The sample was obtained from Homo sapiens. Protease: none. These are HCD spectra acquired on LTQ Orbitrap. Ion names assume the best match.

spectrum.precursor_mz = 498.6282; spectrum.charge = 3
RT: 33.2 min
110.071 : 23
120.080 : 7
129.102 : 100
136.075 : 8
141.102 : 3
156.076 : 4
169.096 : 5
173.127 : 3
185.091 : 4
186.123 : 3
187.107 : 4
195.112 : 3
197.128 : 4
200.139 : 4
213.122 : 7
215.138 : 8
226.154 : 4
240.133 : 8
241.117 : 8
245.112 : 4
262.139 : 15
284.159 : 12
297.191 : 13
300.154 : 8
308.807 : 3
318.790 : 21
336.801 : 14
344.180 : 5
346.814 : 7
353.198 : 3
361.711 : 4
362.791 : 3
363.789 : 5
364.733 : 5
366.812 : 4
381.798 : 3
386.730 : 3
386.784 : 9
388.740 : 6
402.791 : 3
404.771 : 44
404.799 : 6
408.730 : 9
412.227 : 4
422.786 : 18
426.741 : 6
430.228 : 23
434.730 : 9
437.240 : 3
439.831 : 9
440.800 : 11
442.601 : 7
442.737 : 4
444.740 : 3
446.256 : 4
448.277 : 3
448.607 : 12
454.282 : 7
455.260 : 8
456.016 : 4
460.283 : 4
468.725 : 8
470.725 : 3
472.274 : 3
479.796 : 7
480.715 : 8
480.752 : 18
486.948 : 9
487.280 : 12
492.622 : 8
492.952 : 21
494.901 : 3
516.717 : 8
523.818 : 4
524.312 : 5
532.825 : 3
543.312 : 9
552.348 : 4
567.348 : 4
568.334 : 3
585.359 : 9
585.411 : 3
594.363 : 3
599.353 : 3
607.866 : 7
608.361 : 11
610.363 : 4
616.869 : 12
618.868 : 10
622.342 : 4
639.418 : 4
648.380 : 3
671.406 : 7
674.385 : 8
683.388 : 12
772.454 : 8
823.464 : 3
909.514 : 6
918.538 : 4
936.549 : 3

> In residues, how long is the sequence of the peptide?
Residues: 13.

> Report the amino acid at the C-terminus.
D, that is, aspartate.

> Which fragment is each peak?
* 262.139 = y2
* 430.228 = y4
* 543.312 = y5
* 671.406 = y6
* 772.454 = y7
* 386.730 = y7^2
* 909.514 = y8
* 455.260 = y8^2
* 618.868 = y11^2
* 683.388 = y12^2
* 472.274 = b4
* 585.359 = b5
* 361.711 = b6^2
* 823.464 = b7
* 532.825 = b9^2
* 616.869 = b11^2
* 245.112 = y2-17
* 446.256 = y8-18^2
* 674.385 = y12-18^2
* 240.133 = b2-18
* 241.117 = b2-17
* 567.348 = b5-18
* 568.334 = b5-17
* 353.198 = b6-17^2
* 523.818 = b9-18^2
* 524.312 = b9-17^2
* 607.866 = b11-18^2
* 608.361 = b11-17^2
* 492.622 = precursor-18^3
* 492.952 = precursor-17^3
* 297.191 = internal PAK
* 344.180 = internal EIT
* 110.071 = immonium H

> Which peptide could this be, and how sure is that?
KEITIHTKLPAKD (high, 99%)

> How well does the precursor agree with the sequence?
Since the calculated m/z is 498.6277, the error works out to +1.0 ppm.

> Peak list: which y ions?
y2, y4, y5, y6, y7, y8, y11 and y12.

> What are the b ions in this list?
b4, b5, b6, b7, b9 and b11.

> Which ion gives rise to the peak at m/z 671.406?
m/z 671.406 is assigned as y6, that is, the last 6 residues (KLPAKD), charge 1+.